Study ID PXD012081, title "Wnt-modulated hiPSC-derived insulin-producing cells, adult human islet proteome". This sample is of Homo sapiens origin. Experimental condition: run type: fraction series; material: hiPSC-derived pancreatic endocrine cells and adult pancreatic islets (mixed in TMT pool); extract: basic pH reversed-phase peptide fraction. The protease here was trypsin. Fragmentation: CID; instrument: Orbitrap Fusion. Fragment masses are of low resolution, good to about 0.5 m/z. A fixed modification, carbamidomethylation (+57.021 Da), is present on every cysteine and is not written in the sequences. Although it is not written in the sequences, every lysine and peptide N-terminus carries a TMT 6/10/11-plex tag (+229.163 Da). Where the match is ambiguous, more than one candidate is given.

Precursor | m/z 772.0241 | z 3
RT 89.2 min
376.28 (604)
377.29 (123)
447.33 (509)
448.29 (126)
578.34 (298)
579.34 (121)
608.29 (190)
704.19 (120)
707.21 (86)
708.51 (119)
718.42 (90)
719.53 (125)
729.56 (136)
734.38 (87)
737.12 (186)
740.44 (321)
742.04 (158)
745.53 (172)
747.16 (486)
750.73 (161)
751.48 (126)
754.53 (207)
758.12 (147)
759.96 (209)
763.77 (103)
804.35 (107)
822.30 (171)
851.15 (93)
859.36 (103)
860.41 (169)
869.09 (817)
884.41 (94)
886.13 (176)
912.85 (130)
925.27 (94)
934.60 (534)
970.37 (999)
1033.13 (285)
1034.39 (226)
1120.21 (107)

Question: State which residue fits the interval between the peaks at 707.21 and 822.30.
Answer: Spacing 115.09 -> aspartate (D), residue mass 115.03.

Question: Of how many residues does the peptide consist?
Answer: The peptide is 16 residues long.

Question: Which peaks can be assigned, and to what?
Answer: 376.28 y1, 377.29 y1 M+1, 447.33 y2, 448.29 y2 M+1, 578.34 y3, 579.34 y3 M+1, 608.29 b4, 707.21 y4, 747.16 b11++, 804.35 b12++ or y5-H2O, 822.30 y5, 869.09 b13++, 934.60 b14++, 970.37 b15++

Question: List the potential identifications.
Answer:
#1 GYSAYDFSDQEDEMAK - near certain

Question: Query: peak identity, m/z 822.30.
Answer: mz=822.30; ion=y5; description=the last 5 residues (DEMAK), charge 1+

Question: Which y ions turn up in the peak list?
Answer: y1, y2, y3, y4 and y5.